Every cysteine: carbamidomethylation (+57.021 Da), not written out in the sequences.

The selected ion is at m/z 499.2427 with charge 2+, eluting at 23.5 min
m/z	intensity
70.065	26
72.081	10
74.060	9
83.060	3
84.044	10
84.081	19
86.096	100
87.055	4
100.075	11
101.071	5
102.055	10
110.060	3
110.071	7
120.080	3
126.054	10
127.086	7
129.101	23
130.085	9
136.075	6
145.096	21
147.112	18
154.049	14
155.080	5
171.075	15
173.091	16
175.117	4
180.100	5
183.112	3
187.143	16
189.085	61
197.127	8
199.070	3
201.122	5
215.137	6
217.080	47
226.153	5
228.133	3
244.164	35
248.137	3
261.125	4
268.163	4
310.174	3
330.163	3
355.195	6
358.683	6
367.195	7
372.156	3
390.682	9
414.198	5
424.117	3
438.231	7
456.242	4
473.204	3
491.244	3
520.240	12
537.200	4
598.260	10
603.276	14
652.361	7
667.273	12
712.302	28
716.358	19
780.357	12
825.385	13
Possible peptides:
#1 ATINCAGYK (99%)
Theoretical neutral mass: 996.4699 Da | Matched intensity: 40% | Bond coverage: 7 of 8 | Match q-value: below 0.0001 | Order not fixed by the main ion series: A1-T2
Peak annotations: 74.060 T immonium, 84.081 K-NH3 immonium, 86.096 L/I immonium, 87.055 N immonium, 129.101 y1-H2O, 130.085 y1-NH3, 136.075 Y immonium, 145.096 a2, 147.112 y1, 155.080 b2-H2O, 173.091 b2, 268.163 b3-H2O, 310.174 y2, 367.195 y3, 438.231 y4, 598.260 y5, 712.302 y6, 825.385 y7
Probably co-isolated: SELM[Oxidation]M[Oxidation]EPK, charge 2, m/z 498.72; its peaks: 217.080 b2, 244.164 y2, 330.163 b3, 520.240 y4, 667.273 y5, 780.357 y6

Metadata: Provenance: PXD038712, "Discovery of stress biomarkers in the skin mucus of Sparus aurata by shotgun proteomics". The sample is from Sparus aurata. Sample details: material: skin mucus; treatment: repeated net-handling. Proteolysis was carried out with trypsin. For these measurements the instrument was Q Exactive.